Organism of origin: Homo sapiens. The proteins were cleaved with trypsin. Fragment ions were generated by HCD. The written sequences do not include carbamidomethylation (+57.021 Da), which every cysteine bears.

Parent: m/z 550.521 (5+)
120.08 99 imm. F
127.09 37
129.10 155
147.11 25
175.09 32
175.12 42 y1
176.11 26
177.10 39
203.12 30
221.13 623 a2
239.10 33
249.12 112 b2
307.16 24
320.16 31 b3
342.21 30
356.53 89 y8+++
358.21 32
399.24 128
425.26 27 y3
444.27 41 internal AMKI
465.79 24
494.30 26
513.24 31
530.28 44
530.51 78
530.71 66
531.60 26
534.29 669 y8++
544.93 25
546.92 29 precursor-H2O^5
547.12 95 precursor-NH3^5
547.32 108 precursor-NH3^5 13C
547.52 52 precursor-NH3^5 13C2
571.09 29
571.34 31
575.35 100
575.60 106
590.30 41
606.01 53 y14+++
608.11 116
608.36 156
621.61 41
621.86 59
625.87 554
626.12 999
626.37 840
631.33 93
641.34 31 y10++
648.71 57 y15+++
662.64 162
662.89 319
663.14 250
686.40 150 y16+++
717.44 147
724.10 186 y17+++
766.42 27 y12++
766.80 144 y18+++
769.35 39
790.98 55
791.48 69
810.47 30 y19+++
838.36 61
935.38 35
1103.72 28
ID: TFAMKILKKRHIVDTRQQEHIR
Certainty: very strong
Other contenders: none
Share of listed intensity explained: 34%
Bond coverage: 12 of 21
Organism: Homo sapiens
Measured neutral mass: 2747.569 Da
Order not fixed by the main ion series: T1-F2, K9-R10, H11-I12, V13-D14, T15-E19, H20-I21